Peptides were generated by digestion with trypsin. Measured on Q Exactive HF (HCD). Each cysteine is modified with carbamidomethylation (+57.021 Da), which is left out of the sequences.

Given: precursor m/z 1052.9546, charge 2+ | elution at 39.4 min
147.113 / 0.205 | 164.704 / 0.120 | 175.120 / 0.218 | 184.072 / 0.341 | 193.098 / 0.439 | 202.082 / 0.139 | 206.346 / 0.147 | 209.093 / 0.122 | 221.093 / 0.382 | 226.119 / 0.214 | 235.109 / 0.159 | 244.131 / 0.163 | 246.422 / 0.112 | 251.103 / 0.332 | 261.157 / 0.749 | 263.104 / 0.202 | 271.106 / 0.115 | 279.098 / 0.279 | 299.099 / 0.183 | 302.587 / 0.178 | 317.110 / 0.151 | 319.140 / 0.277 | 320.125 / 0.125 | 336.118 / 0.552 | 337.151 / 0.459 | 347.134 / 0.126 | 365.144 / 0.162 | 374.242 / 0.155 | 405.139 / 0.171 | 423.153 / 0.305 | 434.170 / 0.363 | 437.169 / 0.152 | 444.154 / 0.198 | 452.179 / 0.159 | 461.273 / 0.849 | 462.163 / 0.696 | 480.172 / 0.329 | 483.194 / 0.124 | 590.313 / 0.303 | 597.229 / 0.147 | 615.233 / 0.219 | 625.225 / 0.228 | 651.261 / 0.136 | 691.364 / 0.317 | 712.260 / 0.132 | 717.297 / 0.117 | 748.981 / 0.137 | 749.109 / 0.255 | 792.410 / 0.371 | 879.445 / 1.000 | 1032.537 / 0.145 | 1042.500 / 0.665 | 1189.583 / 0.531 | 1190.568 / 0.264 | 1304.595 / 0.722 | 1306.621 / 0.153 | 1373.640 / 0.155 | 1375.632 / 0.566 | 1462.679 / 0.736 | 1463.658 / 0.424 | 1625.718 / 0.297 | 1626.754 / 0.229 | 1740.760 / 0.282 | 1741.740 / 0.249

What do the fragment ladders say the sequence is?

The precursor, m/z 1052.9546 with charge state 2+, has neutral mass 2103.895 Da.

y ions in order from the C-terminus, measured from water plus a proton (19.018):
y1 147.113: +128.095 = K
y2 261.157: +114.044 = N
y3 374.242: +113.085 = L/I
y4 461.273: +87.031 = S
y5 590.313: +129.040 = E
y6 691.364: +101.051 = T
y7 792.410: +101.046 = T
y8 879.445: +87.035 = S
y9 1042.500: +163.055 = Y
y10 1189.583: +147.083 = F
y11 1304.595: +115.012 = D
y12 1375.632: +71.037 = A
y13 1462.679: +87.047 = S
y15 1740.760: +278.081 = a gap that fits D + Y, or M + M(+15.99) (order open)
End of the y ladder to MH+: 364.14 = an unassigned stretch

We read the b series from the N-terminus, starting from a proton (1.007):
b(n) 202.082: +201.075 = a gap that fits N + S (order open)
b(n) 365.144: +163.062 = Y
b(n) 480.172: +115.028 = D

Given the precursor mass, the b ion at 480.172 and the y ion at 1462.679 break bonds that are 163.06 apart: Y

Putting the steps together: {201.075}YDYSADFYSTTESLNK. This is not a full sequence. Mass does not tell L from I, so L stands for either.

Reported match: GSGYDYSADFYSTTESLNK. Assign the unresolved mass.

GSG weighs 201.075, for the gap of 201.075.
Its calculated mass is 2103.891 Da, and the precursor gives 2103.895.

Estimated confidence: 99%
What each peak is:
- 147.113: y1
- 184.072: b3-H2O
- 193.098: internal-GY-CO
- 202.082: b3
- 221.093: internal-GY
- 235.109: internal-DF-CO
- 244.131: y2-NH3
- 251.103: internal-YS
- 261.157: y2
- 263.104: internal-DF
- 279.098: internal-YD
- 336.118: internal-GYD
- 337.151: a4
- 347.134: b4-H2O
- 365.144: b4
- 374.242: y3
- 423.153: internal-SGYD
- 437.169: internal-DYSA
- 452.179: a5
- 461.273: y4
- 462.163: b5-H2O
- 480.172: b5
- 590.313: y5
- 625.225: b6-H2O
- 691.364: y6
- 712.260: b7-H2O
- 792.410: y7
- 879.445: y8
- 1042.500: y9
- 1189.583: y10
- 1304.595: y11
- 1375.632: y12
- 1462.679: y13
- 1625.718: y14
- 1740.760: y15